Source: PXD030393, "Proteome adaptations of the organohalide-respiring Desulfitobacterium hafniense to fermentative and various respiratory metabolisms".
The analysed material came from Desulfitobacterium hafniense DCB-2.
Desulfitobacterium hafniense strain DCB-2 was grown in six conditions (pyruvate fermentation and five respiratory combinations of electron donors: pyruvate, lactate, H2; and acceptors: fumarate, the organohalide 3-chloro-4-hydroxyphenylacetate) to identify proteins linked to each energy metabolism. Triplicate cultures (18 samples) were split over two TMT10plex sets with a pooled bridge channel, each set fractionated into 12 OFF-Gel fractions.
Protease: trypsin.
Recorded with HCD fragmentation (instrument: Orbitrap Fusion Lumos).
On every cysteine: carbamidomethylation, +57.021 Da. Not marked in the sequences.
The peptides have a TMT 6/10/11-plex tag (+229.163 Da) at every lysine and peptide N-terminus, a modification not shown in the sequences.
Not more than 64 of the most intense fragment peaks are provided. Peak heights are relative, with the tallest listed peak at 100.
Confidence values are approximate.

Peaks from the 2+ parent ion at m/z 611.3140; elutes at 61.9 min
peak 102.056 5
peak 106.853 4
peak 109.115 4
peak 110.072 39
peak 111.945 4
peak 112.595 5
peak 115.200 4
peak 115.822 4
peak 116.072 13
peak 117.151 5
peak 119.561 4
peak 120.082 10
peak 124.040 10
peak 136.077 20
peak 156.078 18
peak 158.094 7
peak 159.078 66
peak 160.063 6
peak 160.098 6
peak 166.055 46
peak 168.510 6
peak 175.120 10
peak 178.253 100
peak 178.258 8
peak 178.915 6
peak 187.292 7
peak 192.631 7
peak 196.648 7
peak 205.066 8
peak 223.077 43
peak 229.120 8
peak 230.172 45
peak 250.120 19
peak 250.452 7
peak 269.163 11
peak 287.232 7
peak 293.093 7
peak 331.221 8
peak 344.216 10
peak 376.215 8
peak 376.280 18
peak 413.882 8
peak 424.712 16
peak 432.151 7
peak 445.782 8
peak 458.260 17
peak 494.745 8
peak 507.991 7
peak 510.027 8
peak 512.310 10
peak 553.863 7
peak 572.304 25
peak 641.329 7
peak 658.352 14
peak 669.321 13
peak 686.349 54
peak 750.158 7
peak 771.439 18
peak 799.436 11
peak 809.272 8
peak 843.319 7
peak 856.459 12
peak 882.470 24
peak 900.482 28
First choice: NNNNLTVGM[+15.9949]
How sure: confident
Molecular formula: C46[13C]4H85N14[15N]O18S
Monoisotopic mass: 1220.6022 Da
Error: +9.2 ppm
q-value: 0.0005
Species: Desulfitobacterium hafniense
Measured neutral mass: 1220.613 Da
Specificity: one end was not made by the enzyme
Order not shown by the fragments: none
Explained peaks: 166.06 = y1; 223.08 = y2; 344.22 = b1; 458.26 = b2; 572.30 = b3; 686.35 = b4; 799.44 = b5; 900.48 = b6; 102.06 = y1-64; 159.08 = y2-64; 205.07 = y2-18; 669.32 = b4-17; 882.47 = b6-18; 658.35 = a4; 771.44 = a5; 230.17 = intact tag